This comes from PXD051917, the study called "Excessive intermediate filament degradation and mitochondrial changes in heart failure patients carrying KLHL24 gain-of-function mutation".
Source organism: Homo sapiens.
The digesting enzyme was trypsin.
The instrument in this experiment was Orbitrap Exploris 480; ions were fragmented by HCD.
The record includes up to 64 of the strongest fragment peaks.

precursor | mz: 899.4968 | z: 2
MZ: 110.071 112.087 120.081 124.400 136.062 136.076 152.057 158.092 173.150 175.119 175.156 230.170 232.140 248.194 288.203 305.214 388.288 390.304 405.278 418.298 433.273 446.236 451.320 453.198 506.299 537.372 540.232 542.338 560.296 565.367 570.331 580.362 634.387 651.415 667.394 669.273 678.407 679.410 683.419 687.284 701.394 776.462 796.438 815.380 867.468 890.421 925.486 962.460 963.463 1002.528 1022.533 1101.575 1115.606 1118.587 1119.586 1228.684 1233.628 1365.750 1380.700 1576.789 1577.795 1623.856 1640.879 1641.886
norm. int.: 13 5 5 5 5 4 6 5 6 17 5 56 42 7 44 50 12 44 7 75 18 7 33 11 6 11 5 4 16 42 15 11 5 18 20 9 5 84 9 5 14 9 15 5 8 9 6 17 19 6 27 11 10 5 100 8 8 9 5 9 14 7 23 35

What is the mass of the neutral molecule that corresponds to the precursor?
The value is 1796.979 Da, the product of (m/z − 1.00728) and 2.

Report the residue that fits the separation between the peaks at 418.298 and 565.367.
Subtraction gives 147.069, which matches the residue mass of phenylalanine (F) (147.068).

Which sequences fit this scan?
[TMTpro]-LFNPPEESEK[TMTpro] (confident)

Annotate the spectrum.
120.081: F immonium | 305.214: intact tag | 390.304: a1 | 418.298: b1 | 451.320: y1 | 453.198: PPEE internal | 537.372: a2 | 540.232: PPEES internal | 560.296: y7(2+) | 565.367: b2 | 580.362: y2 | 651.415: a3 | 667.394: y3 | 669.273: PPEESE internal | 679.410: b3 | 776.462: b4 | 796.438: y4 | 925.486: y5 | 1022.533: y6 | 1101.575: y7-H2O | 1119.586: y7 | 1233.628: y8 | 1380.700: y9

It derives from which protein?
COX assembly mitochondrial protein 2 homolog (CMC2, Q9NRP2), residues 70 to 79.

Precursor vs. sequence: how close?
Against the calculated m/z of 899.4976, the error is -0.8 ppm.

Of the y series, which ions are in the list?
y1, y2, y3, y4, y5, y6, y7, y8 and y9.

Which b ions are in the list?
b1, b2, b3 and b4.